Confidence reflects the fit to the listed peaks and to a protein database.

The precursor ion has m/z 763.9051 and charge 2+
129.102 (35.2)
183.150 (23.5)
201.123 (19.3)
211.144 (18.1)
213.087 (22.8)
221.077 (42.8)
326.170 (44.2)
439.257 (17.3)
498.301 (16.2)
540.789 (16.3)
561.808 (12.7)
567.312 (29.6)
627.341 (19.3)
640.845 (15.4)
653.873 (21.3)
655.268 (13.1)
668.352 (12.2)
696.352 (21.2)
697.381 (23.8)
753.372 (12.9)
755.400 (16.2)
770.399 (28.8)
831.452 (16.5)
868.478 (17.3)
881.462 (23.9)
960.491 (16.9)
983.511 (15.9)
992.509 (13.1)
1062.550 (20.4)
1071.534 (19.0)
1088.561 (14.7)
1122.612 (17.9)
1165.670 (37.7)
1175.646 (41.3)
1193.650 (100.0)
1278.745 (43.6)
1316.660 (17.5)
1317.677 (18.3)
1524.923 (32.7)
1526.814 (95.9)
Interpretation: LPDLQEGKIQAISD
Confidence: 98%
Mods: none
Formula: C66H111N17O24
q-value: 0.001
Source protein: Protein FAM78A (FAM78A, Q5JUQ0)
Precursor neutral mass: 1525.796 Da
Peaks accounted for:
b11	1193.650
b3	326.170
y2	221.077
b11-H2O	1175.646
b5	567.312
b8	881.462
b13(2+)	697.381
a2	183.150
int(PD)	213.087
b12(2+)	653.873
b6	696.352
int(IS)	201.123
y10-NH3	1071.534
b2	211.144
b10	1122.612
y12	1316.660
b4	439.257
y9	960.491
y8	831.452
p-NH3(2+)	755.400
y10	1088.561
b7	753.372
b10(2+)	561.808

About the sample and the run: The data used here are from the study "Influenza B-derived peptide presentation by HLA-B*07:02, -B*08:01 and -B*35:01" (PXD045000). Sample organism: Homo sapiens. Conditions of this sample: strain: C1R.B*07:02; material: B-lymphoblastoid cells; genotype: transfected with HLA-B*07:02; treatment: uninfected; extract: HLA class I peptides immunopurified with W6/32 antibody; fraction: pool 7. Protease digestion: not performed. The mass spectrometer used for acquisition was Q Exactive.